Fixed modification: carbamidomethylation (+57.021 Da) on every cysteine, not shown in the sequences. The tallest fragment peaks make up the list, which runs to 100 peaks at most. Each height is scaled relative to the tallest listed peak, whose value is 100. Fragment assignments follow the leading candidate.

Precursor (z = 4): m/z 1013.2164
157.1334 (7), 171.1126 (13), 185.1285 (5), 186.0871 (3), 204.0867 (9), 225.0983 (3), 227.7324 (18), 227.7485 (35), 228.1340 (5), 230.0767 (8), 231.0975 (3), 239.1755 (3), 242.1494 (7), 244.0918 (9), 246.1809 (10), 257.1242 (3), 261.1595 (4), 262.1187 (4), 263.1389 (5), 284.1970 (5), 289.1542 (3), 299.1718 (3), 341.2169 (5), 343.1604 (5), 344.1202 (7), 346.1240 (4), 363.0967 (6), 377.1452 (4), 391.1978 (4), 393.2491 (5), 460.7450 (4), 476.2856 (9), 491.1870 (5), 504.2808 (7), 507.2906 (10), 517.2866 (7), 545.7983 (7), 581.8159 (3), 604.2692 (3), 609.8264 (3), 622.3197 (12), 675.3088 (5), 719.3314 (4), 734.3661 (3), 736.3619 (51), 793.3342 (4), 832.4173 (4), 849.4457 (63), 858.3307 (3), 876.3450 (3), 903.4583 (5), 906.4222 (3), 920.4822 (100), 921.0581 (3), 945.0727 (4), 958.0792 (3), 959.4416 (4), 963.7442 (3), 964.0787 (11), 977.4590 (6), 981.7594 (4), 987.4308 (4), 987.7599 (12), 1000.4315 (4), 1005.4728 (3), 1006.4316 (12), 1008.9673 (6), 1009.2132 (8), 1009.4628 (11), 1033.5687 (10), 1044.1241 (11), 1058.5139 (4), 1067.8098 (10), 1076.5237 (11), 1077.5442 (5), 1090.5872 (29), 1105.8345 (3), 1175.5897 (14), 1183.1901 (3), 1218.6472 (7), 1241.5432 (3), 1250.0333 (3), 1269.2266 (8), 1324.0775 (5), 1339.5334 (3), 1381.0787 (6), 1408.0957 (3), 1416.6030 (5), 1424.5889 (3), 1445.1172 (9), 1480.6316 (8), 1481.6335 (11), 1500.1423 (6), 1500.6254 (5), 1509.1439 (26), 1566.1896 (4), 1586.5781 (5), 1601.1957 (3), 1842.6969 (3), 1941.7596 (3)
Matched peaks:
y2 +VK 246.1809
y3 +F 393.2491
y4 +N 507.2906
y5 +D 622.3197
y6 +N 736.3619
y7 +L 849.4457
y8 +A 920.4822
y8++ 460.7450
y9 +I 1033.5687
y9++ 517.2866
y10 +G 1090.5872
y10++ 545.7983
y12 +GA 1218.6472
y12++ 609.8264
b2 +GI 171.1126
b3 +L 284.1970
b4 +G 341.2169
b5 +Y 504.2808
b7 +TE 734.3661
b9 +DQ 977.4590
b10 +V 1076.5237
b11 +V 1175.5897
b23++ 1250.0333
b25++ +FD 1381.0787
b26++ +A 1416.6030
b27++ +G 1445.1172
b28++ +A 1480.6316
b29++ +G 1509.1439
b31++ +IA 1601.1957
y6-NH3 719.3314
y7-NH3 832.4173
y8-NH3 903.4583
b9-H2O 959.4416
b10-H2O 1058.5139
b26-NH3++ 1408.0957
b29-H2O++ 1500.1423
b29-NH3++ 1500.6254
a5 476.2856
parent-NH3++++ 1008.9673
internal-IA-CO 157.1334
internal-IA 185.1285
internal-GAG 186.0871
internal-SH 225.0983
internal-QV 228.1340
internal-ND 230.0767
internal-TE 231.0975
internal-AGI 242.1494
internal-DQ 244.0918
internal-AGAG 257.1242
internal-FN 262.1187
internal-ALN 299.1718
internal-DQV 343.1604
internal-NDN 344.1202
internal-TED 346.1240
internal-SCD 363.0967
internal-DFN 377.1452
internal-NDNF 491.1870
parent-NH3++++ 13C 1009.2132
parent-NH3++++ 13C2 1009.4628
Candidate sequences: {"GILGYTEDQVVSCDFNSNSHSSTFDAGAGIALNDNFVK": "99%"}
Calculated monoisotopic mass: 4048.8385 Da | Precursor mass error: -0.5 ppm | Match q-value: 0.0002

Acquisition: The digesting enzyme was trypsin. The fragments were produced by HCD.